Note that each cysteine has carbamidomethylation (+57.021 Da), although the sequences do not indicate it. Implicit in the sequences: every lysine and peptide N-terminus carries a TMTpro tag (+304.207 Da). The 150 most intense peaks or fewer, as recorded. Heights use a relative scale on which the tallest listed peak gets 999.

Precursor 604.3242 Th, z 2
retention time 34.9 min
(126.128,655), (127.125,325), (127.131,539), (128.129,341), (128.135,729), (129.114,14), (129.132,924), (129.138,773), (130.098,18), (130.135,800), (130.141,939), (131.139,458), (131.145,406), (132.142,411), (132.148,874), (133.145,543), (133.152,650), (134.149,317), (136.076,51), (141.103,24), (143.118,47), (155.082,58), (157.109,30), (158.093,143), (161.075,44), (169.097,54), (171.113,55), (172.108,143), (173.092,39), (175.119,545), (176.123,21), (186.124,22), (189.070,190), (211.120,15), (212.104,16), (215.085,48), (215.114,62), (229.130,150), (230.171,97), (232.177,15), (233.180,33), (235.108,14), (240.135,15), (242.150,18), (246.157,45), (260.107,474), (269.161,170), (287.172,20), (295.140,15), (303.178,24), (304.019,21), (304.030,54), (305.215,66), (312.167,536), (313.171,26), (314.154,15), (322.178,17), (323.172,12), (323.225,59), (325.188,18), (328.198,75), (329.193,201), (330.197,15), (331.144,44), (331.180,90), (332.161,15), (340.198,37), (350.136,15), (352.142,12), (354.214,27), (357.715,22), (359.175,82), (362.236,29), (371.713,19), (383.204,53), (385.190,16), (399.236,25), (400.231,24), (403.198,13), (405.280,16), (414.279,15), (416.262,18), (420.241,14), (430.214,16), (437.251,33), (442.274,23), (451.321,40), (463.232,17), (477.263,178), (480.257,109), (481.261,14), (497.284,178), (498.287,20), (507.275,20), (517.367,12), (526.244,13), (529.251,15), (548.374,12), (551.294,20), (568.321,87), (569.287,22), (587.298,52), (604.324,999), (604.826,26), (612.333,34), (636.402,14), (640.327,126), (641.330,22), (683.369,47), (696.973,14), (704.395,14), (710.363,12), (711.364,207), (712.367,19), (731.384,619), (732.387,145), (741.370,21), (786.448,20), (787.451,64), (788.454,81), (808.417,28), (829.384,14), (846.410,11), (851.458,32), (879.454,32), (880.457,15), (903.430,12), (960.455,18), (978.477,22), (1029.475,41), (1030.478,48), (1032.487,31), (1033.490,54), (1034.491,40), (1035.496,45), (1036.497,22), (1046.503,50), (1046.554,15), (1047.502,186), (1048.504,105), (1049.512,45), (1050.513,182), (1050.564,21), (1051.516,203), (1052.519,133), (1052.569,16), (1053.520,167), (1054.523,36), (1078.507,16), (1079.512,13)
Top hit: GDYAPAPGR
Certainty: 99%
Elemental formula: C47[13C]7H83N13[15N]2O16
Calculated monoisotopic mass: 1206.6318 Da
Error: +1.7 ppm
Precursor neutral mass: 1206.634 Da
Labelled peaks: 126.128 [tag reporter]; 127.125 [tag reporter]; 127.131 [tag reporter]; 128.129 [tag reporter]; 128.135 [tag reporter]; 129.114 [Imm-R]; 129.132 [tag reporter]; 129.138 [tag reporter]; 130.135 [tag reporter]; 130.141 [tag reporter]; 131.139 [tag reporter]; 131.145 [tag reporter]; 132.142 [tag reporter]; 132.148 [tag reporter]; 133.145 [tag reporter]; 133.152 [tag reporter]; 134.149 [tag reporter]; 136.076 [Imm-Y]; 141.103 [int AP-CO]; 155.082 [int PG]; 157.109 [y1-H2O]; 158.093 [y1-NH3]; 169.097 [int AP]; 175.119 [y1]; 176.123 [y1 M+1]; 215.114 [y2-NH3]; 235.108 [int YA]; 240.135 [int APA]; 305.215 [whole tag]; 312.167 [y3-NH3]; 313.171 [y3-NH3 M+1]; 323.172 [int PAPG]; 329.193 [y3]; 330.197 [y3 M+1]; 332.161 [int YAP]; 350.136 [int DYA]; 362.236 [b1]; 383.204 [y4-NH3]; 400.231 [y4]; 403.198 [int YAPA]; 477.263 [b2]; 480.257 [y5-NH3]; 481.261 [y5-NH3 M+1]; 497.284 [y5]; 498.287 [y5 M+1]; 551.294 [y6-NH3]; 568.321 [y6]; 604.324 [prec^2]; 604.826 [prec^2 M+1]; 612.333 [a3]; 640.327 [b3]; 641.330 [b3 M+1]; 683.369 [a4]; 711.364 [b4]; 712.367 [b4 M+1]; 731.384 [y7]; 732.387 [y7 M+1]; 808.417 [b5]; 829.384 [y8-NH3]; 846.410 [y8]; 851.458 [a6]; 879.454 [b6]; 880.457 [b6 M+1]

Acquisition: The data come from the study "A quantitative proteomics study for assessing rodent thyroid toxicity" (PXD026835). Organism of origin: Rattus norvegicus. Tissue lysed in RIPA buffer with inhibitors; SP3 digestion with trypsin; TMTpro 16-plex labelling; two fractions; nano-LC (UltiMate 3000, NanoMate ESI) on Q Exactive HF, top-15 data-dependent acquisition. The sample was digested using trypsin. Mass spectrometer Q Exactive HF, fragmentation HCD.